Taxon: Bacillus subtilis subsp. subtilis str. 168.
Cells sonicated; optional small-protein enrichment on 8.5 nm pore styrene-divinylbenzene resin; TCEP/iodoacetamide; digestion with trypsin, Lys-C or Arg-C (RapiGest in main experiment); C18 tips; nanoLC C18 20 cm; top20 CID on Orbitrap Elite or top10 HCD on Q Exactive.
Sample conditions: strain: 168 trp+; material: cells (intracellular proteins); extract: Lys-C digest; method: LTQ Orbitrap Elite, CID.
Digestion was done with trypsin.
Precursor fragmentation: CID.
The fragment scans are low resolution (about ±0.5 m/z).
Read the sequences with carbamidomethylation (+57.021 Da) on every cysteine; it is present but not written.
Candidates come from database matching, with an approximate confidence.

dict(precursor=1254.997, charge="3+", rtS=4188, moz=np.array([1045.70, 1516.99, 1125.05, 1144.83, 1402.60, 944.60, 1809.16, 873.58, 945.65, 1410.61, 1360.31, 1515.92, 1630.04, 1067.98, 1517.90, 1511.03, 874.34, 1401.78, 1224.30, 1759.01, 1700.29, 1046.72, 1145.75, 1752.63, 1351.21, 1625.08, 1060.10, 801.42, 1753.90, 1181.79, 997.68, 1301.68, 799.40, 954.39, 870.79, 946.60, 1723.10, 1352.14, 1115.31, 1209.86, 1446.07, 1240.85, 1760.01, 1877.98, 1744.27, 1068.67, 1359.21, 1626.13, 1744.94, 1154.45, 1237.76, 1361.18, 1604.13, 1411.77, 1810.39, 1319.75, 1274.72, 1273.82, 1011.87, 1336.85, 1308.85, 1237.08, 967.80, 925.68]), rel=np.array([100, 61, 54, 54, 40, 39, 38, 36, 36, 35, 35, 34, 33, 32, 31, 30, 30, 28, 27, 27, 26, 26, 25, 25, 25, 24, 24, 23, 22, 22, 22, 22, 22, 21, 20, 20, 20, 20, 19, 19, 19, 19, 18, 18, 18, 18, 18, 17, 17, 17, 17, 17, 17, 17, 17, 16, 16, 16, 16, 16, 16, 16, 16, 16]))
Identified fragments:
799.40 → b8+
873.58 → y8+
944.60 → y9+
997.68 → b10+
1045.70 → y10+
1046.72 → y10+ M+1
1067.98 → b21++
1125.05 → b22++
1144.83 → y11+
1145.75 → y11+ M+1
1181.79 → b23++
1209.86 → b12+
1273.82 → y12+
1308.85 → b13+
1401.78 → y13+
1410.61 → b27++
1446.07 → b28++
1515.92 → y14+
1723.10 → b17+
1752.63 → b34++
1809.16 → b35++
Proposed sequence: LNGGAMRVPTPN[+0.9840]VSLVDLVAELNQEVTAEEVNAALK 0.25 / LNGGAMRVPTPNVSLVDLVAELN[+0.9840]QEVTAEEVNAALK 0.20 / LN[+0.9840]GGAMRVPTPNVSLVDLVAELNQEVTAEEVNAALK 0.15 / LNGGAMRVPTPNVSLVDLVAELNQEVTAEEVNAALK selected as M+1 0.15